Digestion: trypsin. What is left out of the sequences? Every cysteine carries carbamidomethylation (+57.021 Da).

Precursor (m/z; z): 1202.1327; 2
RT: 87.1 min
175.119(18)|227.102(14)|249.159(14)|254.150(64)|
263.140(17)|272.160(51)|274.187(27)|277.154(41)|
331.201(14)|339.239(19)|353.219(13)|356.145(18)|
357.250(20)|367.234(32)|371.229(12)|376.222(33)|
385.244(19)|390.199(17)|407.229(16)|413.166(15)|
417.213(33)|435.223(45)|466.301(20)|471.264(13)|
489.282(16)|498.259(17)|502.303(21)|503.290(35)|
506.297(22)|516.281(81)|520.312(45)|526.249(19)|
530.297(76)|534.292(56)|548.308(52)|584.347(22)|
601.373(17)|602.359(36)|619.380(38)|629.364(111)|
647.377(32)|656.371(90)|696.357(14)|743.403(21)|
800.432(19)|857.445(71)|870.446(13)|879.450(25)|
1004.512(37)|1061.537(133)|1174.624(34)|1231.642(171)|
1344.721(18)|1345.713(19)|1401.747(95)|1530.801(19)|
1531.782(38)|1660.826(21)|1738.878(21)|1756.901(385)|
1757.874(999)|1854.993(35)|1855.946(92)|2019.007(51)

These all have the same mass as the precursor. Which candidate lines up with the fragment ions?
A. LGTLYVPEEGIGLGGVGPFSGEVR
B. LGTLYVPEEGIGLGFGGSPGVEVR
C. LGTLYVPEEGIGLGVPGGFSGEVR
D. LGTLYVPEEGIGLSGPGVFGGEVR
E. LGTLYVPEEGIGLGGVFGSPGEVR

Answer: B (LGTLYVPEEGIGLGFGGSPGVEVR). Matches among the b and y ions: 16 for A, 21 for B, 16 for C, 15 for D and 16 for E.

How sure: 99%
Peak labels: 175.119 y1 | 227.102 internal PE | 249.159 internal LY-CO | 254.150 b3-H2O | 263.140 internal YV | 272.160 b3 | 274.187 y2 | 277.154 internal LY | 356.145 internal PEE | 357.250 a4 | 367.234 b4-H2O | 376.222 internal LYV | 385.244 b4 | 413.166 internal PEEG | 435.223 internal GTLY | 502.303 y4 | 520.312 a5 | 526.249 internal PEEGI | 530.297 b5-H2O | 548.308 b5 | 619.380 a6 | 629.364 b6-H2O | 647.377 b6 | 656.371 y6 | 743.403 y7 | 800.432 y8 | 857.445 y9 | 1004.512 y10 | 1061.537 y11 | 1174.624 y12 | 1231.642 y13 | 1344.721 y14 | 1345.713 y14 isotope | 1401.747 y15 | 1530.801 y16 | 1738.878 y18-H2O | 1756.901 y18 | 1855.946 y19 | 2019.007 y20